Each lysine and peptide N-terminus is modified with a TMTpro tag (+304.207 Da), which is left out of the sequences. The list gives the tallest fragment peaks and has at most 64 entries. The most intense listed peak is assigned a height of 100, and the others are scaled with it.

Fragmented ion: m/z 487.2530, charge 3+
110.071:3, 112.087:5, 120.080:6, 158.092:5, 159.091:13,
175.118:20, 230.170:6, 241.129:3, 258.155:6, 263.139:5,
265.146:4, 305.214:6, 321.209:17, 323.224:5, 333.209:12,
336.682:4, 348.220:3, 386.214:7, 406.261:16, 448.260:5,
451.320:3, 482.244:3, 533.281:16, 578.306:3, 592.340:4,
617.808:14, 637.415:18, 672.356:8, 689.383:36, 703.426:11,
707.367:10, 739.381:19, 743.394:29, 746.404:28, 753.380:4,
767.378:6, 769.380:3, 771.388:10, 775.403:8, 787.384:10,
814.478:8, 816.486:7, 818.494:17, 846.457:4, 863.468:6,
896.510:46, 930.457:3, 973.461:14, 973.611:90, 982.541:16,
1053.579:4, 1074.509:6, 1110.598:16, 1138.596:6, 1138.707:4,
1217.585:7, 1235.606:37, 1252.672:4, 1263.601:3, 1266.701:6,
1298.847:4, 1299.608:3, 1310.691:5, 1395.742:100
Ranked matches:
1. TWDRFQM[+15.9949]R, probability 90%
Modified residues: oxidation on M7
Calculated mass: 1458.7363 Da
Precursor mass error: +0.6 ppm
Share of listed intensity explained: 22%
Bond coverage: 6 of 7
Organism: Mus musculus
Precursor neutral mass: 1458.737 Da
Order not fixed by the main ion series: F5-Q6
Peak identities:
110.071:3 <?>, 112.087:5 <R-NH3 immonium>, 120.080:6 <F immonium>, 158.092:5 <y1-NH3>, 159.091:13 <W immonium>,
175.118:20 <y1>, 230.170:6 <?>, 241.129:3 <?>, 258.155:6 <y2-CH4SO>, 263.139:5 <?>,
265.146:4 <?>, 305.214:6 <whole tag>, 321.209:17 <?>, 323.224:5 <?>, 333.209:12 <?>,
336.682:4 <?>, 348.220:3 <?>, 386.214:7 <y3-CH4SO>, 406.261:16 <b1>, 448.260:5 <?>,
451.320:3 <?>, 482.244:3 <?>, 533.281:16 <y4-CH4SO>, 578.306:3 <?>, 592.340:4 <b2>,
617.808:14 <?>, 637.415:18 <?>, 672.356:8 <?>, 689.383:36 <y5-CH4SO>, 703.426:11 <?>,
707.367:10 <b3>, 739.381:19 <?>, 743.394:29 <?>, 746.404:28 <?>, 753.380:4 <y5>,
767.378:6 <?>, 769.380:3 <?>, 771.388:10 <?>, 775.403:8 <?>, 787.384:10 <?>,
814.478:8 <?>, 816.486:7 <?>, 818.494:17 <?>, 846.457:4 <?>, 863.468:6 <b4>,
896.510:46 <?>, 930.457:3 <?>, 973.461:14 <?>, 973.611:90 <?>, 982.541:16 <?>,
1053.579:4 <?>, 1074.509:6 <?>, 1110.598:16 <a6>, 1138.596:6 <b6>, 1138.707:4 <?>,
1217.585:7 <?>, 1235.606:37 <?>, 1252.672:4 <?>, 1263.601:3 <?>, 1266.701:6 <?>,
1298.847:4 <?>, 1299.608:3 <?>, 1310.691:5 <?>, 1395.742:100 <?>

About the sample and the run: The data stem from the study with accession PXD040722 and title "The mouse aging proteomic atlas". Taxonomy: Mus musculus. Conditions of this sample: strain: C57BL/6J; genotype: wild type; mixed in run: ages 6, 15, 24 and 30 months. Protein digestion was performed with trypsin. The instrument used was Orbitrap Fusion Lumos.